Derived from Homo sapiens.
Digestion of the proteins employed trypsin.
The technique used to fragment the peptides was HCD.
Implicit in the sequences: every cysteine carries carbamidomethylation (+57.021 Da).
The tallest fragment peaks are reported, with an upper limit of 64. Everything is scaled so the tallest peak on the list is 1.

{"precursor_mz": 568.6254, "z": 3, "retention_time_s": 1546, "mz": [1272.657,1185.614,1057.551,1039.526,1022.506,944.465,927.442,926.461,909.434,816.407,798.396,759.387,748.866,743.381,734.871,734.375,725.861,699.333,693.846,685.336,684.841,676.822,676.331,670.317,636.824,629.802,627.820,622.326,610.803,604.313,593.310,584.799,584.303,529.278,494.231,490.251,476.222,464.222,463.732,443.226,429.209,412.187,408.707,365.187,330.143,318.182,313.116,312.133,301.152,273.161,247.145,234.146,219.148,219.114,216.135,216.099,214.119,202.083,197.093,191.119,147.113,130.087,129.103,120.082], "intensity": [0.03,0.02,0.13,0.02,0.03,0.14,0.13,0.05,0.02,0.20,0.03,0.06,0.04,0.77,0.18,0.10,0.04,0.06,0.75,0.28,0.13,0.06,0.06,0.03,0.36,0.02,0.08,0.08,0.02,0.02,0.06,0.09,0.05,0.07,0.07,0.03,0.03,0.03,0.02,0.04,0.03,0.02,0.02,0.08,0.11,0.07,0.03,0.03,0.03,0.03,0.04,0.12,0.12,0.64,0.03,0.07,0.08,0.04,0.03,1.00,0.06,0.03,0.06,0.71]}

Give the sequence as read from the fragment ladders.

The 3+ precursor at m/z 568.6254 corresponds to a neutral mass of 1702.854 Da.

y ions read from the C-terminal end; the starting point is water plus a proton (19.018):
y1 147.113: +128.095 = K
y2 234.146: +87.033 = S
y3 365.187: +131.041 = M
y4 494.231: +129.044 = E
y5 622.326: +128.095 = K
y6 759.387: +137.061 = H
y7 816.407: +57.020 = G
y8 944.465: +128.058 = Q
y9 1057.551: +113.086 = L/I
y10 1185.614: +128.063 = Q
Delta (MH+ - last y): 518.25 = a stretch of undetermined residues

Starting from a proton (1.007), the b series reads from the N-terminus:
b2 219.114: +218.107 = a mass that would fit A + F
b3 318.182: +99.068 = V

Between the cleavages of b 318.182 and y 1185.614, by the precursor mass: 201.07 = a mass that would fit N + S

What the steps support is {218.107}V{201.07}QLQGHKEMSK; they leave the rest open. L is written for L/I.

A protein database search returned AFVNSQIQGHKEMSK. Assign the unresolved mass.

218.107 = AF (calculated 218.106)
201.07 = NS (calculated 201.075)
The peptide's calculated mass is 1702.846 Da.

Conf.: very high, 99%
Peak annotations: 147.113 is y_1, 234.146 is y_2, 365.187 is y_3, 494.231 is y_4, 622.326 is y_5, 759.387 is y_6, 816.407 is y_7, 408.707 is y_7 2+, 944.465 is y_8, 1057.551 is y_9, 529.278 is y_9 2+, 1185.614 is y_10, 593.310 is y_10 2+, 636.824 is y_11 2+, 693.846 is y_12 2+, 743.381 is y_13 2+, 219.114 is b_2, 318.182 is b_3, 129.103 is y_1-H2O, 130.087 is y_1-NH3, 216.135 is y_2-H2O, 476.222 is y_4-H2O, 604.313 is y_5-H2O, 798.396 is y_7-H2O, 926.461 is y_8-H2O, 927.442 is y_8-NH3, 463.732 is y_8-H2O 2+, 464.222 is y_8-NH3 2+, 584.303 is y_10-H2O 2+, 584.799 is y_10-NH3 2+, 627.820 is y_11-H2O 2+, 684.841 is y_12-H2O 2+, 685.336 is y_12-NH3 2+, 734.375 is y_13-H2O 2+, 734.871 is y_13-NH3 2+, 191.119 is a_2, 202.083 is int. NS, 214.119 is int. VN, 216.099 is int. SQ, 247.145 is int. FV, 301.152 is int. VNS, 312.133 is int. NSQ-H2O, 330.143 is int. NSQ, 429.209 is int. VNSQ, 443.226 is int. NSQI, 120.082 is immonium F